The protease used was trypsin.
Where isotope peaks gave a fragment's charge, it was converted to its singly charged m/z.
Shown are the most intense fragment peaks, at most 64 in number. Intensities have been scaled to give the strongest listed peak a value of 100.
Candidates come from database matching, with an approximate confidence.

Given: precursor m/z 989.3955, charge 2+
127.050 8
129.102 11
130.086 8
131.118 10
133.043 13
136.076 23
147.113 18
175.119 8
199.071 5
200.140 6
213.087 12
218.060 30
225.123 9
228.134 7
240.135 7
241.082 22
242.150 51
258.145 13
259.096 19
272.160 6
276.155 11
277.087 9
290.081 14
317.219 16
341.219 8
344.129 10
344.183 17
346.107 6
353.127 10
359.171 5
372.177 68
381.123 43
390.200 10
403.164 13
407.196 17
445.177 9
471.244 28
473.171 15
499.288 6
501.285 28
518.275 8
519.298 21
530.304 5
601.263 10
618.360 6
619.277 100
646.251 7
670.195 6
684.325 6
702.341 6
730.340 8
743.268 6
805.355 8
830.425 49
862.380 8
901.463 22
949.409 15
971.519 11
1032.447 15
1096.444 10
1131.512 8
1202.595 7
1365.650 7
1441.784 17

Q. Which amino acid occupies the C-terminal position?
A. Lysine, symbol K.

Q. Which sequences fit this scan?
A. C[+57.0215]GYC[+57.0215]ELVM[+15.9949]SGWPDMEK - 99%

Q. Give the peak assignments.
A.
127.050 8 ?
129.102 11 y1-H2O+
130.086 8 y1-NH3+
131.118 10 ?
133.043 13 a1+
136.076 23 imm Y
147.113 18 y1+
175.119 8 ?
199.071 5 ?
200.140 6 ?
213.087 12 ?
218.060 30 b2+
225.123 9 ?
228.134 7 ?
240.135 7 ?
241.082 22 ?
242.150 51 ?
258.145 13 y2-H2O+
259.096 19 ?
272.160 6 ?
276.155 11 y2+
277.087 9 ?
290.081 14 ?
317.219 16 ?
341.219 8 ?
344.129 10 PDM internal
344.183 17 ?
346.107 6 ?
353.127 10 a3+
359.171 5 ?
372.177 68 ?
381.123 43 b3+
390.200 10 ?
403.164 13 C[+57.0215]EL internal
407.196 17 y3+
445.177 9 ?
471.244 28 ?
473.171 15 PDME internal
499.288 6 ?
501.285 28 ?
518.275 8 ?
519.298 21 ?
530.304 5 ?
601.263 10 y5-H2O+
618.360 6 ?
619.277 100 y5+
646.251 7 ?
670.195 6 b5+
684.325 6 ?
702.341 6 ?
730.340 8 ?
743.268 6 ?
805.355 8 y6+
830.425 49 ?
862.380 8 y7+
901.463 22 ?
949.409 15 y8+
971.519 11 ?
1032.447 15 y9-CH4SO+
1096.444 10 y9+
1131.512 8 y10-CH4SO+
1202.595 7 ?
1365.650 7 ?
1441.784 17 ?

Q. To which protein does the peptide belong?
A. SFRICE_019971 (SFRICE_019971, A0A2H1VFN3, Spodoptera frugiperda), residues 570 to 585; the same sequence is also encoded elsewhere (other genes: 1).